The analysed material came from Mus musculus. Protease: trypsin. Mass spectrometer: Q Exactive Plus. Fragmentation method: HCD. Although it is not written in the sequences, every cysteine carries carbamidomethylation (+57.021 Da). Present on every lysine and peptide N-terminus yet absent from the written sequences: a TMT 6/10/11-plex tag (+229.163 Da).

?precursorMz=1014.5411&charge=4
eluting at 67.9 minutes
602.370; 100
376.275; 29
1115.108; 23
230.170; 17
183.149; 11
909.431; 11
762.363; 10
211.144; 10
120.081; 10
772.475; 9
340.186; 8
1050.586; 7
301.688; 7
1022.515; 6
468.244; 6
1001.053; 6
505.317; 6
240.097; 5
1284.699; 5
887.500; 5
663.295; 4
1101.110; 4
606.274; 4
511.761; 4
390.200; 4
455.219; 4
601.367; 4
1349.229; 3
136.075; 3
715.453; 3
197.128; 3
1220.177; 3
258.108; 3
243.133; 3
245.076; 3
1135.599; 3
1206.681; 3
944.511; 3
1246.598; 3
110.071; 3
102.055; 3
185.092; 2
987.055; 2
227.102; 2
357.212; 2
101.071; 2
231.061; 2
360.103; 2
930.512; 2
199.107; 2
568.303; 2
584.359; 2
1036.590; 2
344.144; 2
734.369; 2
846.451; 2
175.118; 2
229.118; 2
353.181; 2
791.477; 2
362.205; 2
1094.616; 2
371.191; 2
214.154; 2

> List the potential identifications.
CSEGVFLLTTTPRPVIVEPLEQLDDEDGLPEK (0.90)

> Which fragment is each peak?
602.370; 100 [y3]
376.275; 29 [y1]
1115.108; 23 [b18 2+]
230.170; 17 [cleaved tag]
183.149; 11 [PL-CO internal]
909.431; 11 [b6]
762.363; 10 [b5]
211.144; 10 [PL internal]
120.081; 10 [Imm-F]
772.475; 9 [y5]
340.186; 8 [EPL internal]
1050.586; 7 [b17 2+]
301.688; 7 [y3 2+]
1022.515; 6 [b7]
468.244; 6 [PLEQ internal]
1001.053; 6 [b16 2+]
505.317; 6 [y2]
240.097; 5 [EQ-H2O internal]
1284.699; 5 [b21 2+]
887.500; 5 [y6]
663.295; 4 [b4]
1101.110; 4 [?]
606.274; 4 [b3]
511.761; 4 [?]
390.200; 4 [b1]
455.219; 4 [?]
601.367; 4 [?]
1349.229; 3 [?]
136.075; 3 [?]
715.453; 3 [y4]
197.128; 3 [PV internal]
1220.177; 3 [b20 2+]
258.108; 3 [EQ internal]
243.133; 3 [LE internal]
245.076; 3 [DE internal]
1135.599; 3 [b8]
1206.681; 3 [?]
944.511; 3 [b15 2+]
1246.598; 3 [y9]
110.071; 3 [?]
102.055; 3 [Imm-E]
185.092; 2 [?]
987.055; 2 [?]
227.102; 2 [EP internal]
357.212; 2 [?]
101.071; 2 [Imm-Q]
231.061; 2 [DD internal]
360.103; 2 [DDE internal]
930.512; 2 [?]
199.107; 2 [TP internal]
568.303; 2 [?]
584.359; 2 [y3-H2O]
1036.590; 2 [?]
344.144; 2 [LDD internal]
734.369; 2 [a5]
846.451; 2 [b13 2+]
175.118; 2 [?]
229.118; 2 [VE internal]
353.181; 2 [LEQ-H2O internal]
791.477; 2 [?]
362.205; 2 [a1]
1094.616; 2 [?]
371.191; 2 [LEQ internal]
214.154; 2 [?]

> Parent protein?
Splicing factor, proline- and glutamine-rich (Sfpq, Q8VIJ6), residues 423 to 454.